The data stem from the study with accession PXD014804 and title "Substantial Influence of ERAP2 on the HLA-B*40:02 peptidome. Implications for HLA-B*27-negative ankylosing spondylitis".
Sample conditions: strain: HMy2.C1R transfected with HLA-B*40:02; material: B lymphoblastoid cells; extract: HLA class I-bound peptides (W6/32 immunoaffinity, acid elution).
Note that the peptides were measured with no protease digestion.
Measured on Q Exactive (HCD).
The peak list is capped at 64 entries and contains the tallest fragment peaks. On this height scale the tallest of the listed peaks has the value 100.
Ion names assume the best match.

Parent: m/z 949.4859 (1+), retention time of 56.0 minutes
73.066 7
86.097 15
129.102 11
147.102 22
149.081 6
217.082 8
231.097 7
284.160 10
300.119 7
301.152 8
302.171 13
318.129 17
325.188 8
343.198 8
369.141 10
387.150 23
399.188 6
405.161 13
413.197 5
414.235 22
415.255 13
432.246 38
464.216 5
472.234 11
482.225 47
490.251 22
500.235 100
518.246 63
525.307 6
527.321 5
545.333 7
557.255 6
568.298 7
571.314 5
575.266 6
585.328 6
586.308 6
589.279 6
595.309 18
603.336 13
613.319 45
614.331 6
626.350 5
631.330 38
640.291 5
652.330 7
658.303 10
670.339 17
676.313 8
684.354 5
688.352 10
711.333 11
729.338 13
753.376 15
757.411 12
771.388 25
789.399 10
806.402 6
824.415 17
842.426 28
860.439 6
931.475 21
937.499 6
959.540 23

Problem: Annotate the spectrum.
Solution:
86.097,immonium L/I
217.082,b2
231.097,ET internal
284.160,TSL-H2O internal
301.152,y4-H2O
302.171,TSL internal
318.129,b3
343.198,IGTA internal
405.161,b4
414.235,y5-H2O
415.255,TSLI internal
432.246,y5
490.251,a5
500.235,b5-H2O
518.246,b5
527.321,y6-H2O
545.333,y6
603.336,a6
613.319,b6-H2O
631.330,b6
670.339,b7-H2O
688.352,b7
771.388,b8-H2O
789.399,b8
842.426,b9-H2O
860.439,b9
931.475,precursor-H2O

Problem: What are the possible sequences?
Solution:
1. SETSLIGTAA (99%)

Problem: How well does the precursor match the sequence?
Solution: Calculated m/z 949.4837 implies an error of +2.4 ppm.